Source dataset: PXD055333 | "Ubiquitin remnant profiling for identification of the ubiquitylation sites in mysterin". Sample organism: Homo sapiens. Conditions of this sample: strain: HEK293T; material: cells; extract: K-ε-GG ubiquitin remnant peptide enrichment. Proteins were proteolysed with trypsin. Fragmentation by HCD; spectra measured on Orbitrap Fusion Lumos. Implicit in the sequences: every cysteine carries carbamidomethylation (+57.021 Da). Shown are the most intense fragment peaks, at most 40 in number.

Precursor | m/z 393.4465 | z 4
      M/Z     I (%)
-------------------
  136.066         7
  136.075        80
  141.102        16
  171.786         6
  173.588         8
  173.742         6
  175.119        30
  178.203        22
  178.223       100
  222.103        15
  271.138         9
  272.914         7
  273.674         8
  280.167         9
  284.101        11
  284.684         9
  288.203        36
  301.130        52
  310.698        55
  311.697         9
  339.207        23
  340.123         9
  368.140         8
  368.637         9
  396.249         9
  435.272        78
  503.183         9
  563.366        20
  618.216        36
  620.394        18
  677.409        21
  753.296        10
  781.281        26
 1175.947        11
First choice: YHSDDYIK[+114.0429]FLR - confident
PTMs: a diglycine remnant of ubiquitin on K8
Formula: C72H103N19O21
Theoretical neutral mass: 1569.7576 Da
Error: -0.4 ppm
Intensity explained: 51%
Bond coverage: 8 of 10
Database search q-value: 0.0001
Protein match: Histone deacetylase 1 (HDAC1, Q13547)
Position in protein: 67-77
Precursor neutral mass: 1569.757 Da
Order not shown by the fragments: Y1-H2, S3-D4
Explained peaks:
136.075 immonium Y
175.119 y1
288.203 y2
301.130 b2
339.207 y4 2+
340.123 int. HSD
435.272 y3
503.183 b4
618.216 b5
677.409 y4
781.281 b6